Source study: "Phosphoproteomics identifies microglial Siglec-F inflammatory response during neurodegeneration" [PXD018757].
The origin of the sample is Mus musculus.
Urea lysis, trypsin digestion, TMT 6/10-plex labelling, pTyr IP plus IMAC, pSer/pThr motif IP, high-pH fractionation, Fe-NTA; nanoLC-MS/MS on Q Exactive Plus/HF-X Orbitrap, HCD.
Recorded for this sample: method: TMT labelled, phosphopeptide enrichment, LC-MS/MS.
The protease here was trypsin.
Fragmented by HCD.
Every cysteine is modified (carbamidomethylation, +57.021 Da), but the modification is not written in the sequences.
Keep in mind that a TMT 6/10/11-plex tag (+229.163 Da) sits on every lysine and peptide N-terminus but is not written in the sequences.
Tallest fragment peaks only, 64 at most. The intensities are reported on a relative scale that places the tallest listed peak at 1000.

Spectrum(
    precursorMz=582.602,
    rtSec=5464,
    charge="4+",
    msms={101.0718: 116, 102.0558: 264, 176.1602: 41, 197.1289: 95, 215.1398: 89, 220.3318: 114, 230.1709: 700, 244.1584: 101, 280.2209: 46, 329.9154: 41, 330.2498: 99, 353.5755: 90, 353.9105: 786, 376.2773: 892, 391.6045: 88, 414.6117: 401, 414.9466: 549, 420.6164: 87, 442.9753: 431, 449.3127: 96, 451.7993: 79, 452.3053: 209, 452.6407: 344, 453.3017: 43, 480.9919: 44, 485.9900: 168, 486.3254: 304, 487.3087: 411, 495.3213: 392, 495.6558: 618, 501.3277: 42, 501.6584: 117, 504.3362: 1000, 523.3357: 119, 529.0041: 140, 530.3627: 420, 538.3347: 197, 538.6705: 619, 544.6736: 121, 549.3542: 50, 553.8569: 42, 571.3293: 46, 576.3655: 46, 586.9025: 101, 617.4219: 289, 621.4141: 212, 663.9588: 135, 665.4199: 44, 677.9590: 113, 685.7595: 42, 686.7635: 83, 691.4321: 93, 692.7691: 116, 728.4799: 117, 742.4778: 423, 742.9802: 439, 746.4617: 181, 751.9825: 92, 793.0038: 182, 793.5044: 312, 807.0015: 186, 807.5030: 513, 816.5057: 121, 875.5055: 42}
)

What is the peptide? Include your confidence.
KKDLS[Phospho]LEEIQK (near certain, 99%)

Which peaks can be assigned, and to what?
Imm-Q = 101.07, Imm-E = 102.06, whole tag = 230.17, y(2)-NH3++ = 244.16, b(3)+++ = 353.91, y(1)+ = 376.28, b(4)+++ = 391.60, y(2)-H2O+ = 486.33, y(2)-NH3+ = 487.31, y(2)+ = 504.34, b(3)++ = 530.36, b(4)++ = 586.90, y(3)+ = 617.42, b(5)-H3PO4++ = 621.41, b(6)-H3PO4++ = 677.96, b(7)-H3PO4++ = 742.48, b(7)-H3PO4++ iso1 = 742.98, y(4)+ = 746.46, b(8)-H3PO4++ = 807.00, y(5)+ = 875.51

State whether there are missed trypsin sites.
n = 2; after K1 and K2.

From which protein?
Stathmin (Stmn1, P54227), residues 42 to 52; it is shared, with other genes numbering 1.